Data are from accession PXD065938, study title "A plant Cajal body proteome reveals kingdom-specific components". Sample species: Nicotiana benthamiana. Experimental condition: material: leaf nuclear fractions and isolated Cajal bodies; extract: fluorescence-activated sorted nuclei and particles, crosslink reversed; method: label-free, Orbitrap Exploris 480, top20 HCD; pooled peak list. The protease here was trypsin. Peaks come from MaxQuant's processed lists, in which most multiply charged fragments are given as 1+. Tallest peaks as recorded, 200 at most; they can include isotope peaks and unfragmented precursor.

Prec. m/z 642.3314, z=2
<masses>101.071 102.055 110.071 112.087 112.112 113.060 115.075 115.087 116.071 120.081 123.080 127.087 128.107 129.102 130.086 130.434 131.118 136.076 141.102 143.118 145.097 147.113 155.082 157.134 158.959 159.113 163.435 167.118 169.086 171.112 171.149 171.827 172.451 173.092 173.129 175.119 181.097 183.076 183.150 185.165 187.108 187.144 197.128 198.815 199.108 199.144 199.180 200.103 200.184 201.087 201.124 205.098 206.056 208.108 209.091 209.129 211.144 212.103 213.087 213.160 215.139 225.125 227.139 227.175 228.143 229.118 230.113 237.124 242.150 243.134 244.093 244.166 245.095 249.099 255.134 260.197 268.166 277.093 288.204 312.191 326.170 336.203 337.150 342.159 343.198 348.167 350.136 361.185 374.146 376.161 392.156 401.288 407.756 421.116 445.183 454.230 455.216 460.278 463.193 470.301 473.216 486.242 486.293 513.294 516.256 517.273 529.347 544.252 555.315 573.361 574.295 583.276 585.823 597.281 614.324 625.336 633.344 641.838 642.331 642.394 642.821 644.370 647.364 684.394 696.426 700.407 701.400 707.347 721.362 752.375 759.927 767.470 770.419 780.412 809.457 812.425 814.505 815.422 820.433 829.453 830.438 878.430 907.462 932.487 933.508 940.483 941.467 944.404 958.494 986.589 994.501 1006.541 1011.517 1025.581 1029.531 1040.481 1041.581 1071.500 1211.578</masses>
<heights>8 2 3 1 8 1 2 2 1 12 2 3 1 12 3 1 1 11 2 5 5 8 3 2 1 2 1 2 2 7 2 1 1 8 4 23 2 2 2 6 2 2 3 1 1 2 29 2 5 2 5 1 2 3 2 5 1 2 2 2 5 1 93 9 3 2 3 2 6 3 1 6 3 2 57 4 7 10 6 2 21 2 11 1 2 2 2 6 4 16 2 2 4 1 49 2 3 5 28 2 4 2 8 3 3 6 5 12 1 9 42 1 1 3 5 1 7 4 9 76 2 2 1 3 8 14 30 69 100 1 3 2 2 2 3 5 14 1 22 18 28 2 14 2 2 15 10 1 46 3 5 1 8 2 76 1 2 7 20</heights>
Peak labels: 175.119 is y1 +R; 288.204 is y2 +I; 401.288 is y3 +I; 644.370 is y5 +NE; 701.400 is y6 +G; 830.438 is y7 +E; 958.494 is y8 +Q; 1029.531 is y9 +A; 255.134 is b2 +(+26.02)-DL; 326.170 is b3 +A; 454.230 is b4 +Q; 583.276 is b5 +E; 812.425 is y7-H2O; 940.483 is y8-H2O; 941.467 is y8-NH3; 1011.517 is y9-H2O; 237.124 is b2-H2O; 227.139 is a2; 642.331 is precursor^2; 101.071 is immonium Q; 102.055 is immonium E; 112.087 is immonium R-NH3; 228.143 is a2 isotope
Best candidate: (+26.02)-DLAQEGNEIIR (0.80)